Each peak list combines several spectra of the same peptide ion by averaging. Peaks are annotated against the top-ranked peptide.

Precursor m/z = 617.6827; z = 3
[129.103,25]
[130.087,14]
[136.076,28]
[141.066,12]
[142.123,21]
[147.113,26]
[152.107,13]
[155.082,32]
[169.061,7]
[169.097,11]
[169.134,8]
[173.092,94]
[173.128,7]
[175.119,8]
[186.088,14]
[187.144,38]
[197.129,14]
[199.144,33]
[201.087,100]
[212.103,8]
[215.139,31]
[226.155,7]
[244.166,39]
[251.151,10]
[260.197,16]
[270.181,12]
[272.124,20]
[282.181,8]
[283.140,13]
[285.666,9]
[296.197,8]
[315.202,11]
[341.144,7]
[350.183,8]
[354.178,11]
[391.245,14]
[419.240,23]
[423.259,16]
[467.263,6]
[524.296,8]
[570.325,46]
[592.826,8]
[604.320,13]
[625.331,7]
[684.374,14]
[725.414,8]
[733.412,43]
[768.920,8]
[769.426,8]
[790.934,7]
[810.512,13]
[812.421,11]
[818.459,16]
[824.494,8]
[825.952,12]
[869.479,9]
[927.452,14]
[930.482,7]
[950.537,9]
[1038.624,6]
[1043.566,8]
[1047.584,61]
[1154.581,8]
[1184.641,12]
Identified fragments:
y1 +K 147.11
y2 +P 244.17
y3 +A 315.20
y6 +PGT 570.33
y6^2 285.67
y7 +N 684.37
y8 +Q 812.42
y9 +D 927.45
y11 +NI 1154.58
y14^2 +AK(+71.04)L 769.43
y16^2 +TV 869.48
b2 +LT 215.14
b14^2 768.92
y1-H2O 129.10
y1-NH3 130.09
y2-H2O 226.16
y12-H2O^2 625.33
b2-H2O 197.13
b3-H2O 296.20
a2 187.14
Rank 1: LTVAK(+71.04)LNIDQNPGTAPK
Assignment confidence: 99%
Mods: propionamide on K5; Calculated monoisotopic mass: 1850.0262 Da; Share of listed intensity explained: 30%; Protein's organism: Escherichia coli; Stretches of unproven order: A4-L6, N7-I8, P12-T14

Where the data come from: The sample under study is from Escherichia coli. How were the ions fragmented? By HCD.